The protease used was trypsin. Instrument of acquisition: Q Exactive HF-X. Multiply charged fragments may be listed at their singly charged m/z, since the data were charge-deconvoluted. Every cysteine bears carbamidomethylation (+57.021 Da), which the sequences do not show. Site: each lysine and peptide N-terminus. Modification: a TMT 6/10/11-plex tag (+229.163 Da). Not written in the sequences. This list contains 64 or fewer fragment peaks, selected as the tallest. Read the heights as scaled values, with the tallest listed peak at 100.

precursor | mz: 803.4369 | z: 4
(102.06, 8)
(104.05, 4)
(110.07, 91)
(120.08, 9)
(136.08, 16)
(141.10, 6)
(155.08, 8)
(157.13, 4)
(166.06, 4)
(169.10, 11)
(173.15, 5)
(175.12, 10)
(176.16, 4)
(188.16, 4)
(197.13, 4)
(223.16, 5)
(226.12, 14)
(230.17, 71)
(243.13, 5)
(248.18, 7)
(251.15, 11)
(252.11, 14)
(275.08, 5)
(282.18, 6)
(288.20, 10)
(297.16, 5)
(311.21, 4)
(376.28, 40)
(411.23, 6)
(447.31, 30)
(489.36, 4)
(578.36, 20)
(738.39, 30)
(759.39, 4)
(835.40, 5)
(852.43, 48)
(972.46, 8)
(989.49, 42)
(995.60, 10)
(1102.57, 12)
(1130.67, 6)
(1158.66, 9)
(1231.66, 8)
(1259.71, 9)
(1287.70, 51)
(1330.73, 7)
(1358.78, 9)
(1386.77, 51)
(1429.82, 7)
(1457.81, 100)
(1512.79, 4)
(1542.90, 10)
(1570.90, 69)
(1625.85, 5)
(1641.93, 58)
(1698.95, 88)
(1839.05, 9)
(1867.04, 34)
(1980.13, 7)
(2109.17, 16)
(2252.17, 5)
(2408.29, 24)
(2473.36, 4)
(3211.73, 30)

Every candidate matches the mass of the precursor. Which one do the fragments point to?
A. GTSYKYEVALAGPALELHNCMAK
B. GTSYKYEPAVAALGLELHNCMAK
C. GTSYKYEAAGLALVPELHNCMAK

The answer is A.

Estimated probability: 0.99
Marked peaks: b9 at 1457.81, immonium H at 110.07, b12 at 1698.95, cleaved tag at 230.17, b10 at 1570.90, b11 at 1641.93, b8 at 1386.77, b7 at 1287.70, y5 at 852.43, y6 at 989.49, y1 at 376.28, b14 at 1867.04, y4 at 738.39, y2 at 447.31, y3 at 578.36, immonium Y at 136.08, b16 at 2109.17, internal AGP at 226.12, internal HN at 252.11, y7 at 1102.57, internal PA at 169.10, internal LH at 251.15, b5 at 995.60, a10 at 1542.90, a7 at 1259.71, a14 at 1839.05, a8 at 1358.78, b6 at 1158.66, internal GP at 155.08, y6-NH3 at 972.46, immonium E at 102.06, b15 at 1980.13, a9 at 1429.82, internal PAL at 282.18, internal PALE at 411.23, internal PA-CO at 141.10, a6 at 1130.67, internal LE at 243.13, y5-NH3 at 835.40, internal NC at 275.08, internal LH-CO at 223.16, internal AGPA at 297.16, y11 at 1512.79, b19 at 2473.36, immonium M at 104.05